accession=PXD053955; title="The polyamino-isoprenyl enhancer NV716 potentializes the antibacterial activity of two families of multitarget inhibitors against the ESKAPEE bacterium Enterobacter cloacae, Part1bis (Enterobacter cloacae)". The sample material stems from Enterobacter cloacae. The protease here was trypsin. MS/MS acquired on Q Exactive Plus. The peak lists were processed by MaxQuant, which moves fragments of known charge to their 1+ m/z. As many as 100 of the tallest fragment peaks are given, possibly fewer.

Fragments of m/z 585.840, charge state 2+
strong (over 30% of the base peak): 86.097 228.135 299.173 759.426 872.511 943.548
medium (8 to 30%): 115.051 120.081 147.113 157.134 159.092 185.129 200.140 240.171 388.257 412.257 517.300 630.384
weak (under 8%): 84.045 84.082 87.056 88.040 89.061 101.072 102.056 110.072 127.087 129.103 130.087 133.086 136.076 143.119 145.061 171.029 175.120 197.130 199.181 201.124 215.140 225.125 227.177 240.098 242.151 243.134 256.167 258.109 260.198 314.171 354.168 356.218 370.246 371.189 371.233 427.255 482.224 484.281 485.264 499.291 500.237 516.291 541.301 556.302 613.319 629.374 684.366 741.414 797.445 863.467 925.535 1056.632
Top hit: LAQDLLEQIK
Confidence in the match: near certain, 99%
Mods: none; Molecular formula: C52H91N13O17; Calculated mass: 1169.6656 Da; Matched intensity: 39%; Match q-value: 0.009; Protein: Peptidyl-prolyl cis-trans isomerase C (ppiC, A0A157I1M9); Residues: 17-26; Stretches of unproven order: L1-A2, Q3-L5
Assignments:
imm(E-18)	84.045
imm(K-17)	84.082
imm(L/I)	86.097
imm(D)	88.040
imm(Q)	101.072
imm(E)	102.056
y1-18	129.103
y1-17	130.087
y1	147.113
a2	157.134
b2	185.129
y2	260.198
LLE internal	356.218
y3-18	370.246
y3-17	371.233
y3	388.257
LLEQ internal	484.281
y8-17^2	485.264
y4-18	499.291
y4	517.300
b5	541.301
y5	630.384